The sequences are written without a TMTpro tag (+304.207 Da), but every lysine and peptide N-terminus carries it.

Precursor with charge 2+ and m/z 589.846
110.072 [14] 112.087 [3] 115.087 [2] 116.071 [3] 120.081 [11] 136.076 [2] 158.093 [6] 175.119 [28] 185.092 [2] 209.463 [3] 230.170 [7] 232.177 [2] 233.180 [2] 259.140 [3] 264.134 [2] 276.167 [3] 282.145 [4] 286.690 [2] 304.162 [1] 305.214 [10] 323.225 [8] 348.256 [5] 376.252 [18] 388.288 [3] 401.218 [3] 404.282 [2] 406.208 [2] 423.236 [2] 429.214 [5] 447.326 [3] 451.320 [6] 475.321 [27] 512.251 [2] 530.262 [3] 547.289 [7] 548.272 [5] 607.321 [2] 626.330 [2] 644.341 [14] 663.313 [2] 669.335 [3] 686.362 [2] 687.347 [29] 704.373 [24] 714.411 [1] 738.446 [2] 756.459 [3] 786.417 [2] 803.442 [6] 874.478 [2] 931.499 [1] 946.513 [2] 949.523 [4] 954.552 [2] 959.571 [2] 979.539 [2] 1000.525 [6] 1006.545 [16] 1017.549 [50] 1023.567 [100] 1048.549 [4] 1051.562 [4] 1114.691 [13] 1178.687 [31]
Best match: AVPPSFTR - 0.99
Modified residues: only the fixed ones | Formula: C48[13C]7H88N12[15N]2O14 | Matched intensity: 44% | Backbone bonds with an ion: 6 of 7 | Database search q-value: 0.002 | Measured neutral mass: 1177.677 Da | Stretches of unproven order: P4-S5
Fragment matches: 112.087 [immonium R-NH3], 120.081 [immonium F], 158.093 [y1-NH3], 175.119 [y1], 259.140 [y2-NH3], 264.134 [int. PPS-H2O], 276.167 [y2], 282.145 [int. PPS], 304.162 [y5++], 305.214 [cleaved tag], 348.256 [a1], 376.252 [b1], 406.208 [y3-NH3], 423.236 [y3], 429.214 [int. PPSF], 447.326 [a2], 475.321 [b2], 530.262 [int. PPSFT], 607.321 [y5], 686.362 [y6-H2O], 687.347 [y6-NH3], 704.373 [y6], 738.446 [b5-H2O], 756.459 [b5], 786.417 [y7-NH3], 803.442 [y7], 1178.687 [p]

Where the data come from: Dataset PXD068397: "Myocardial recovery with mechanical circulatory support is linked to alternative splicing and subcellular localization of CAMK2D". The origin of the sample is Homo sapiens. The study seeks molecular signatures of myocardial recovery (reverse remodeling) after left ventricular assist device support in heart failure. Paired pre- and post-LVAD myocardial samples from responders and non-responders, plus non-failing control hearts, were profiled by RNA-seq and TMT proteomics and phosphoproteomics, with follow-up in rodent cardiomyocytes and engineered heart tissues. The protease here was trypsin. Measured on Q Exactive HF-X. Fragments with a clear isotope pattern were recalculated as singly charged ions.